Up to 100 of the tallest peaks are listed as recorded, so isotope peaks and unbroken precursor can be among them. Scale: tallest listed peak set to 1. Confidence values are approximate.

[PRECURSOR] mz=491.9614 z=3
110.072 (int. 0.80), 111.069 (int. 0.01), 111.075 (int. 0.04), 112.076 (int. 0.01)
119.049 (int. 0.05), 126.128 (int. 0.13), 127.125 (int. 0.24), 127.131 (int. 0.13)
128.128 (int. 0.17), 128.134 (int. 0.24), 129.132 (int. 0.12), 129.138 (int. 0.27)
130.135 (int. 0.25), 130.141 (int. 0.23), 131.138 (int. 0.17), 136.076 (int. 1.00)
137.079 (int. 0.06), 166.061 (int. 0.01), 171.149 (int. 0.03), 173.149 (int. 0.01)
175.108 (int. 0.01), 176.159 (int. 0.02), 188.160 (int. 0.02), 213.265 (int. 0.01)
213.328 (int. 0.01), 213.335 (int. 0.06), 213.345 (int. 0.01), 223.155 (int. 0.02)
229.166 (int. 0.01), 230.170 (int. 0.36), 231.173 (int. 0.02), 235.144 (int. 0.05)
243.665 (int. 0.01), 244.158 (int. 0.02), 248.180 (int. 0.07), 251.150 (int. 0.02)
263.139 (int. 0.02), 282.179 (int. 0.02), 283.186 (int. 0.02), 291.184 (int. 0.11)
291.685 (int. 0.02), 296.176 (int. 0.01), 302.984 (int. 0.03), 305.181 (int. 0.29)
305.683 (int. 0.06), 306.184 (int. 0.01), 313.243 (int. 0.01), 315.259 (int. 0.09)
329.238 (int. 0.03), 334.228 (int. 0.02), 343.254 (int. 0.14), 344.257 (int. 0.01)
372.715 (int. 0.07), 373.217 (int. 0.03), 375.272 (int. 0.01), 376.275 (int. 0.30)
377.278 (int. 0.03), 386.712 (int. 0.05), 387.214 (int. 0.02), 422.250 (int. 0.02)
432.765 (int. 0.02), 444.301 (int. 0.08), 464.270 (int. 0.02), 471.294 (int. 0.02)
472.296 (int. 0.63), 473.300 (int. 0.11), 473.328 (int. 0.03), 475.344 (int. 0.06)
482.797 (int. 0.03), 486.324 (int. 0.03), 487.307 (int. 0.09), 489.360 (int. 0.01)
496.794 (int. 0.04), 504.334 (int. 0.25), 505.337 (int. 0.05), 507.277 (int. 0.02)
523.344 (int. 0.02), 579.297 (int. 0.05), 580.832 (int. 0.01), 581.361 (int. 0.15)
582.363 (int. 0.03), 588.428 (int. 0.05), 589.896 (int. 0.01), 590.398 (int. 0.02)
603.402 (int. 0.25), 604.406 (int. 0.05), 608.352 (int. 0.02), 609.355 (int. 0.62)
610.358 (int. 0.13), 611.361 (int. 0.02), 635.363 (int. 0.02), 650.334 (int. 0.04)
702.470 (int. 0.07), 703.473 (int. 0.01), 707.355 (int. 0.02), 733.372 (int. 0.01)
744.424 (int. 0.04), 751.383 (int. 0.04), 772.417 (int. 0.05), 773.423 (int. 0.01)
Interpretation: [TMT6plex]-IEHYVVQK[TMT6plex] (confidence 99%)
Formula: C63[13C]8H114N14[15N]2O17; Monoisotopic mass: 1472.8757 Da; Intensity explained: 85%; Cleavages seen: 7 of 7; Measured neutral mass: 1472.862 Da; Residues the ladder does not order: none
Assigned peaks:
m/z 110.072: imm. H
m/z 111.075: imm. H isotope
m/z 126.128: reporter
m/z 127.125: reporter
m/z 127.131: reporter
m/z 128.128: reporter
m/z 128.134: reporter
m/z 129.132: reporter
m/z 129.138: reporter
m/z 130.135: reporter
m/z 130.141: reporter
m/z 131.138: reporter
m/z 136.076: imm. Y
m/z 137.079: imm. Y isotope
m/z 230.170: tag ion
m/z 231.173: tag ion isotope
m/z 235.144: internal-YV-CO
m/z 244.158: y2-NH3 2+
m/z 263.139: internal-YV
m/z 296.176: b3-H2O 2+
m/z 305.181: b3 2+
m/z 305.683: b3 2+ isotope
m/z 306.184: b3 2+ 2nd isotope
m/z 315.259: a1
m/z 343.254: b1
m/z 344.257: b1 isotope
m/z 376.275: y1
m/z 377.278: y1 isotope
m/z 386.712: b4 2+
m/z 387.214: b4 2+ isotope
m/z 444.301: a2
m/z 472.296: b2
m/z 473.300: b2 isotope
m/z 486.324: y2-H2O
m/z 487.307: y2-NH3
m/z 504.334: y2
m/z 505.337: y2 isotope
m/z 581.361: a3
m/z 582.363: a3 isotope
m/z 603.402: y3
m/z 604.406: y3 isotope
m/z 609.355: b3
m/z 610.358: b3 isotope
m/z 611.361: b3 2nd isotope
m/z 702.470: y4
m/z 703.473: y4 isotope
m/z 744.424: a4
m/z 772.417: b4
m/z 773.423: b4 isotope

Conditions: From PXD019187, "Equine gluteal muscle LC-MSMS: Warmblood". The sample under study is from Equus caballus. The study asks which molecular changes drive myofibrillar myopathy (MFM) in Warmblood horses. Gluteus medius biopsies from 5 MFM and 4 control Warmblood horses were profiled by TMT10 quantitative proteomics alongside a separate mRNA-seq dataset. The sample: strain: Warmblood; material: gluteus medius muscle; mixed groups: myofibrillar myopathy and control horses in one TMT10 set; extract: RIPA buffer protein extract, tryptic peptides. For digestion, trypsin was used. The experiment used Q Exactive HF as its mass spectrometer.